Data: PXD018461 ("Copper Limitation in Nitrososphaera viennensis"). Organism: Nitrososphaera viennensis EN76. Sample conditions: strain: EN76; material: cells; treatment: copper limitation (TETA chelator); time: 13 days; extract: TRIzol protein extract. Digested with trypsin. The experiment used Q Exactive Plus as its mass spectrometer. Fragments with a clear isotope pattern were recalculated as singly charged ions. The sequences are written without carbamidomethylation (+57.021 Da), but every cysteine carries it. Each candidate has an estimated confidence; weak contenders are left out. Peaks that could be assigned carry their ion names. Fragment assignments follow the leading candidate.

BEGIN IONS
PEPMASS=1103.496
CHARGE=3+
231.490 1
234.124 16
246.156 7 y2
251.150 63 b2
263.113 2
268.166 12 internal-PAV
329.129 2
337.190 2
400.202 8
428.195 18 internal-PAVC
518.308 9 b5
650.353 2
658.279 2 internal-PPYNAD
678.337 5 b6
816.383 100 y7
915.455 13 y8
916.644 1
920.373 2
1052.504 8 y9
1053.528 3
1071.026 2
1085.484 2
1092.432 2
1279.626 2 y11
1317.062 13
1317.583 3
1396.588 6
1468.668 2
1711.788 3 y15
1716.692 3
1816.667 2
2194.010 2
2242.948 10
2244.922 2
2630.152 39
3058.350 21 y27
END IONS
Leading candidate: LHPAVCPPYNADFDGDEMNLHVPQSEEAR [high, 90%]
Formula: C142H210N40O48S2
Bond coverage: 9 of 28
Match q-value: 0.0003
From protein: Multifunctional fusion protein (rpoA, A0A060HJ87)
Location: 501-529
Precursor neutral mass: 3307.466 Da